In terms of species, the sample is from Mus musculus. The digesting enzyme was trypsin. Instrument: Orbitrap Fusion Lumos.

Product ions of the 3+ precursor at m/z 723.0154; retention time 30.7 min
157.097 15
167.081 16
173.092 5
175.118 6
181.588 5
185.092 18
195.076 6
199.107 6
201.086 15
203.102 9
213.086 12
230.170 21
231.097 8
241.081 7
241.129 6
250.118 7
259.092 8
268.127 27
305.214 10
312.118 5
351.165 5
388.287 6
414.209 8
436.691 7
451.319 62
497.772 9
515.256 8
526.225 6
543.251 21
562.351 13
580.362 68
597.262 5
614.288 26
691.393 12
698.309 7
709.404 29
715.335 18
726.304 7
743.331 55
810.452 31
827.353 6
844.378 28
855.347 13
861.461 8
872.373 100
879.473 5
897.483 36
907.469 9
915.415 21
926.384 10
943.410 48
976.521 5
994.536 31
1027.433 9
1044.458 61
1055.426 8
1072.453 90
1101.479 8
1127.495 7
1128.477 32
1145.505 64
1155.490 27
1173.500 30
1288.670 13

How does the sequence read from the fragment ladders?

Given a precursor m/z of 723.0154 and a charge of 3+, the neutral mass equals 2166.024 Da.

The y ions, taken from the C-terminus, build up from water plus a proton (19.018):
y1 451.319: +432.301 = K(+304.21)
y2 580.362: +129.043 = E
y3 709.404: +129.042 = E
y4 810.452: +101.048 = T
y5 897.483: +87.031 = S
y6 994.536: +97.053 = P
Mass difference, last y ion to MH+: 1172.50 = a gap, left open

Reading from the N-terminal end, the b series starts at a proton (1.007):
b(n) 414.209: +413.202 = a gap, left open
b(n) 543.251: +129.042 = E
b(n) 614.288: +71.037 = A
b(n) 743.331: +129.043 = E
b(n) 872.373: +129.042 = E
b(n) 943.410: +71.037 = A
b(n) 1072.453: +129.043 = E
b(n) 1173.500: +101.047 = T

Sequence with mass gaps: <gap 413.202>EAEEAETPSTEEK[TMTpro].

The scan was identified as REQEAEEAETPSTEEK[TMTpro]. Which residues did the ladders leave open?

413.202 Da is REQ, whose residues add up to 413.202.
Peptide mass: 2166.025 Da (calculated).

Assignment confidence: secure
Fragment matches: 157.097: internal PS-CO, 167.081: internal PS-H2O, 173.092: internal EA-CO, 185.092: internal PS, 199.107: internal TP, 201.086: internal EA, 203.102: internal ET-CO, 213.086: internal ET-H2O, 231.097: internal ET, 241.081: internal EE-H2O, 259.092: internal EE, 305.214: whole tag, 414.209: b3, 436.691: b7++, 451.319: y1, 497.772: y6++, 515.256: a4, 526.225: b4-NH3, 543.251: b4, 562.351: y2-H2O, 580.362: y2, 597.262: b5-NH3, 614.288: b5, 691.393: y3-H2O, 709.404: y3, 715.335: a6, 726.304: b6-NH3, 743.331: b6, 810.452: y4, 844.378: a7, 855.347: b7-NH3, 872.373: b7, 879.473: y5-H2O, 897.483: y5, 915.415: a8, 926.384: b8-NH3, 943.410: b8, 976.521: y6-H2O, 994.536: y6, 1044.458: a9, 1055.426: b9-NH3, 1072.453: b9, 1145.505: a10, 1155.490: b10-H2O, 1173.500: b10